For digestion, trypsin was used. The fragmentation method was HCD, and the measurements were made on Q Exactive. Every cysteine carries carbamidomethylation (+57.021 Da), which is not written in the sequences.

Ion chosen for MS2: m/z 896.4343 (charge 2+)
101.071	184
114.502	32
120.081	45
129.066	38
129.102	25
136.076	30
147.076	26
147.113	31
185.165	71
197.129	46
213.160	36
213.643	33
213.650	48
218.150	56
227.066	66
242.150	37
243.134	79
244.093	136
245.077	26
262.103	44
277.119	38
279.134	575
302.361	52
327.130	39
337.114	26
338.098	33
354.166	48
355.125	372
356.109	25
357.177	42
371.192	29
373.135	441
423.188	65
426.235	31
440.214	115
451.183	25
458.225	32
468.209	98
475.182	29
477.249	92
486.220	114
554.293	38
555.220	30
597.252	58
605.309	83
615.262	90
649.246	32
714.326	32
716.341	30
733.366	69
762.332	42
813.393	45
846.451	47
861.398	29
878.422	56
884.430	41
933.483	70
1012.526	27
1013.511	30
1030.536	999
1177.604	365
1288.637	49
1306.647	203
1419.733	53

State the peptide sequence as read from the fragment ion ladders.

The precursor appears at m/z 896.4343 with charge 2+; its neutral mass is 1790.854 Da.

Series: y; read from: C-terminus; start: water plus a proton (19.018):
y1 147.113: +128.095 = K
y2 218.150: +71.037 = A
y4 477.249: +259.099 = perhaps C(+57.02) + V, or M + Q (order unknown)
y5 605.309: +128.060 = Q
y6 733.366: +128.057 = Q
y7 846.451: +113.085 = L/I
y8 933.483: +87.032 = S
y9 1030.536: +97.053 = P
y10 1177.604: +147.068 = F
y11 1306.647: +129.043 = E
y12 1419.733: +113.086 = L/I
Interval from the last y ion to the full peptide (MH+): 372.13 = an unassigned stretch

b ions read from the N-terminal end; the starting point is a proton (1.007):
b2 245.077: +244.070 = perhaps D + E, or M(+15.99) + P (order unknown)
b3 373.135: +128.058 = Q
b4 486.220: +113.085 = L/I
b5 615.262: +129.042 = E
b6 762.332: +147.070 = F

Reading, N- to C-terminus: <244.070>QLEFPSLQQ<259.099>AK (unresolved stretches are given as masses). Mass does not tell L from I, so L stands for either.

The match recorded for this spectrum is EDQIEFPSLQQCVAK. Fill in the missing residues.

ED weighs 244.070, for the gap of 244.070.
C[Carbamidomethyl]V weighs 259.099, for the gap of 259.099.
Its calculated mass is 1790.851 Da, and the precursor gives 1790.854.

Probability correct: 0.99
Marked peaks: 1030.536 [y9], 373.135 [b3], 355.125 [b3-H2O], 1177.604 [y10], 1306.647 [y11], 101.071 [Imm-Q], 244.093 [internal DQ], 486.220 [b4], 468.209 [b4-H2O], 477.249 [y4], 615.262 [b5], 605.309 [y5], 243.134 [internal IE], 933.483 [y8], 733.366 [y6], 227.066 [b2-H2O], 597.252 [b5-H2O], 218.150 [y2], 1419.733 [y12], 1288.637 [y11-H2O], 846.451 [y7], 120.081 [Imm-F], 762.332 [b6], 357.177 [internal DQI], 277.119 [internal EF], 554.293 [internal PSLQQ], 242.150 [internal QI], 458.225 [a4], 714.326 [internal PSLQQC], 147.113 [y1], 426.235 [internal PSLQ], 1013.511 [y9-NH3], 716.341 [y6-NH3], 371.192 [internal QIE], 1012.526 [y9-H2O], 245.077 [b2], 129.102 [y1-H2O], 356.109 [b3-NH3]